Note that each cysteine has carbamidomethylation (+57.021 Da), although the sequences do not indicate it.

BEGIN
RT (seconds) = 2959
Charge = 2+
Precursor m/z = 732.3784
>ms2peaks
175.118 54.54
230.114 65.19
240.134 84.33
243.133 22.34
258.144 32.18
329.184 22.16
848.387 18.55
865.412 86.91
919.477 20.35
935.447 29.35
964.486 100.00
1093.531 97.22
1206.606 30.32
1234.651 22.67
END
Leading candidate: ASVLEVQNADYVR 0.90
Modified residues: none; Monoisotopic mass: 1462.7416 Da; Precursor mass error: +0.4 ppm; Explained intensity: 77%; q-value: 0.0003; Observed mass: 1462.742 Da; Stretches of unproven order: A1-V3, Q7-V12
Identified fragments: y1 175.12; y7 865.41; y8 964.49; y9 1093.53; y10 1206.61; b3 258.14; y7-NH3 848.39; b3-H2O 240.13; internal-LE 243.13

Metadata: Species: Microbacterium sp. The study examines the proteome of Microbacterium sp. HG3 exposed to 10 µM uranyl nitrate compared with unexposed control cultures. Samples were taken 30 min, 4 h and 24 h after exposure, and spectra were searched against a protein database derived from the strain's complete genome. Digested with trypsin. The experiment used Q Exactive HF as its mass spectrometer.